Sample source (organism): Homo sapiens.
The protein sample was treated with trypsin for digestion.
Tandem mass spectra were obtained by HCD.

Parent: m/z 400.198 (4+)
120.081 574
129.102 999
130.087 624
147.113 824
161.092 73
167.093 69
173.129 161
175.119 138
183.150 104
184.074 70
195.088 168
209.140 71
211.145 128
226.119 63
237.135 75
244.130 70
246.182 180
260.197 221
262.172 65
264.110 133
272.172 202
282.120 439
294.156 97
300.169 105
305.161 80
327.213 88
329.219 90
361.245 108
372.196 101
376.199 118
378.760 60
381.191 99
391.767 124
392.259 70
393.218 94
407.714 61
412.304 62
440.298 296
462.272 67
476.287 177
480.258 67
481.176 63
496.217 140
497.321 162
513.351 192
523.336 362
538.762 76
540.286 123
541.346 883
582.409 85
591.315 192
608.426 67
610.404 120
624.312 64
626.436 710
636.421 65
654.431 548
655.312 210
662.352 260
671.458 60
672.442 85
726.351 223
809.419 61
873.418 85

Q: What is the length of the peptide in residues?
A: Its length is 14 residues.

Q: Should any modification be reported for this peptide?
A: Yes, it is modified: oxidation on M12.

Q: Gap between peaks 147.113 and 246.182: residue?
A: A residue mass of 99.068, that of valine (V), matches the observed gap of 99.069.

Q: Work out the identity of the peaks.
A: 147.113 -> y1 +K, 246.182 -> y2 +V, 393.218 -> y3 +M(+15.99), 540.286 -> y4 +F, 655.312 -> y5 +D, 726.351 -> y6 +A, 873.418 -> y7 +F, 129.102 -> y1-18, 130.087 -> y1-17, 329.219 -> y3-64, 476.287 -> y4-64, 591.315 -> y5-64, 662.352 -> y6-64, 809.419 -> y7-64, 161.092 -> a2, 264.110 -> int(SGH-18), 282.120 -> int(SGH), 294.156 -> int(GHV), 381.191 -> int(SGHV), 480.258 -> int(HVDK), 481.176 -> int(ADFM(+15.99)), 120.081 -> immonium F

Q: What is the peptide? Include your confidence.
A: TSGHVDKFADFM(+15.99)VK
ID confidence: firm

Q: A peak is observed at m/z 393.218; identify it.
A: At m/z 393.218 the ion is y3, which denotes the last 3 residues (MVK), charge 1+.

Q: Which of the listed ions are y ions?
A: y1, y2, y3, y4, y5, y6 and y7.